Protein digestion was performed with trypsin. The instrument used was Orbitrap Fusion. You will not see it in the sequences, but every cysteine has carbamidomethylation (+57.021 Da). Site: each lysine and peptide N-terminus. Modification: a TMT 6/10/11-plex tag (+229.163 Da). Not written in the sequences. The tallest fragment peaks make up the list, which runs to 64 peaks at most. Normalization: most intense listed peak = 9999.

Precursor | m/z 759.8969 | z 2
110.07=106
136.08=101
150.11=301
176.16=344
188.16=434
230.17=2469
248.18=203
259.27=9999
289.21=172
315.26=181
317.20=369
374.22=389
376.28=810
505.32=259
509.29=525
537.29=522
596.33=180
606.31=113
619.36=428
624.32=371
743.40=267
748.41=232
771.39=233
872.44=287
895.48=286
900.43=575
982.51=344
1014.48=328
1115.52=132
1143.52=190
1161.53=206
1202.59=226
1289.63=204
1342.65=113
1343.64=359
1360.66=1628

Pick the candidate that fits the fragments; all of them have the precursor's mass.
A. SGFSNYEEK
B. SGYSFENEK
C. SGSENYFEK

Best fit: B
Series b and y, matched ions: 7 for A, 15 for B and 7 for C.

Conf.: 99%
Fragment ions:
Imm-Y 136.08
tag ion 230.17
a(1) 289.21
b(1) 317.20
b(2) 374.22
y(1) 376.28
y(2) 505.32
a(3) 509.29
b(3) 537.29
a(4) 596.33
b(4)-H2O 606.31
y(3) 619.36
b(4) 624.32
a(5) 743.40
y(4) 748.41
b(5) 771.39
a(6) 872.44
y(5) 895.48
b(6) 900.43
y(6) 982.51
b(7) 1014.48
a(8) 1115.52
b(8) 1143.52
y(8) 1202.59